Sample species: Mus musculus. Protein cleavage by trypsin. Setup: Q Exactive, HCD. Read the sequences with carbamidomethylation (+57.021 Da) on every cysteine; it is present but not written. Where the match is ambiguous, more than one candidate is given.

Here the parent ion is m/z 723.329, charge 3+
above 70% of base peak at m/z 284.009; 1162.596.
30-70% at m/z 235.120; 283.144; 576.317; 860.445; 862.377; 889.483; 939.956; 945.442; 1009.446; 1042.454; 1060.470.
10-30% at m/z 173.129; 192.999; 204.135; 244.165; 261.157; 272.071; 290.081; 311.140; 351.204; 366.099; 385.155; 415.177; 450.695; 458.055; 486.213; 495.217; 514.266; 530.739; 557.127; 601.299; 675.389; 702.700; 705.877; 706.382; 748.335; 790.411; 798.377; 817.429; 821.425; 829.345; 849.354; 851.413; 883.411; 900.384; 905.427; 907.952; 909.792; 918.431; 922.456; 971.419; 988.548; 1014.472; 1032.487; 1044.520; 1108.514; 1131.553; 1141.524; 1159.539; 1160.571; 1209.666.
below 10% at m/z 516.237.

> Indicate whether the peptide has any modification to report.
Yes, modified as follows: oxidation on M14.

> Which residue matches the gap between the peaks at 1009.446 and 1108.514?
Here the gap is 99.068, a match for valine (V) with its residue mass of 99.068.

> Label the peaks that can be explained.
mz,ion
204.14,y2
351.20,y3
514.27,y4
601.30,y5
748.34,y6
862.38,y7
1009.45,y8
1108.51,y9
883.41,y16(2+)
939.96,y17(2+)
290.08,b2
495.22,b9(2+)
1060.47,b10
530.74,b10(2+)
1159.54,b11
798.38,y7-CH4SO
945.44,y8-CH4SO
1044.52,y9-CH4SO
851.41,y16-CH4SO(2+)
907.95,y17-CH4SO(2+)
272.07,b2-H2O
385.16,b3-H2O
829.35,b7-H2O
415.18,b7-H2O(2+)
900.38,b8-H2O
450.70,b8-H2O(2+)
971.42,b9-H2O
486.21,b9-H2O(2+)
1042.45,b10-H2O
1141.52,b11-H2O

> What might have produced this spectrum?
ECLACRGAAAVFNM(+15.99)SYFGK, secure, 99%

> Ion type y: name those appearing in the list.
y2, y3, y4, y5, y6, y7, y8, y9, y16 and y17.

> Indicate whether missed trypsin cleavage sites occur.
1, after R6.

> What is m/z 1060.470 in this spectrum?
It is b10 at m/z 1060.470: the first 10 residues (ECLACRGAAA), charge 1+.

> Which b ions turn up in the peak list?
b2, b9, b10 and b11.